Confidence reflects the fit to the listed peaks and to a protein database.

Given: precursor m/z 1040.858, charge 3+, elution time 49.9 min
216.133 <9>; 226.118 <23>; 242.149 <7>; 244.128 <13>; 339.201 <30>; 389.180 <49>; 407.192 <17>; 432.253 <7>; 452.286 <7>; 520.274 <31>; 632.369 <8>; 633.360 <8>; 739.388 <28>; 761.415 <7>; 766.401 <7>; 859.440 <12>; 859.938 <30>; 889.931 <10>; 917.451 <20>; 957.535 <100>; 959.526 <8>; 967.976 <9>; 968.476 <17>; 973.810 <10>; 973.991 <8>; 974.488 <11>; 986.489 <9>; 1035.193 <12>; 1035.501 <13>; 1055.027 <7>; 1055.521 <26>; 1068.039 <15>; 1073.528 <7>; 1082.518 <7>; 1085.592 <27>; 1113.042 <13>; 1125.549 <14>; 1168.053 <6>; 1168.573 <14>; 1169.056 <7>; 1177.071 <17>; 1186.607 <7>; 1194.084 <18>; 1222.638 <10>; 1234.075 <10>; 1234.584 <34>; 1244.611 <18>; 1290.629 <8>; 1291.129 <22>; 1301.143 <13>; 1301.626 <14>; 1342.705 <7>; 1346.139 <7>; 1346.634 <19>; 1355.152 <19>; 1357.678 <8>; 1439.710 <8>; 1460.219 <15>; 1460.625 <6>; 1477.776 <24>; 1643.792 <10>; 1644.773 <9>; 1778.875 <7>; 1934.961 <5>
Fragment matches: y4 at 432.25, y6 +TV at 632.37, y7 +E at 761.42, y9 +PV at 957.54, y10 +Q at 1085.59, y11 +H at 1222.64, y14 +GPT at 1477.78, y14++ at 739.39, y17 +GED at 1778.88, y17++ at 889.93, y19 +GV at 1934.96, y19++ at 967.98, y21++ +SI at 1068.04, y22++ +D at 1125.55, y23++ +H at 1194.08, y24++ +T at 1244.61, y25++ +L at 1301.14, y26++ +I at 1357.68, b2 +[+57.0215]-VS at 244.13, b3 +Y at 407.19, b4 +I at 520.27, b5 +L at 633.36, b8 +THD at 986.49, b9 +S at 1073.53, b10 +I at 1186.61, b12 +GV at 1342.71, b15 +GED at 1643.79, b20++ at 1082.52, b2-H2O at 226.12, b3-H2O at 389.18, b8-H2O at 968.48, b9-H2O at 1055.52, a2 at 216.13, parent-NH3+++ at 1035.19
Sequences that fit: {"[+57.0215]-VSYILTHDSIGVGEDGPTHQPVETVSGLR": 0.65}
Precursor neutral mass: 3119.552 Da

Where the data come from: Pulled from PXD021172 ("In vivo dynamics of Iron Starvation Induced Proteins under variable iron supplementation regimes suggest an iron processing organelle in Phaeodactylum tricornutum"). Sample species: Phaeodactylum tricornutum. Conditions of this sample: material: cells. Digestion of the proteins employed trypsin. The measurements were made on Q Exactive Plus.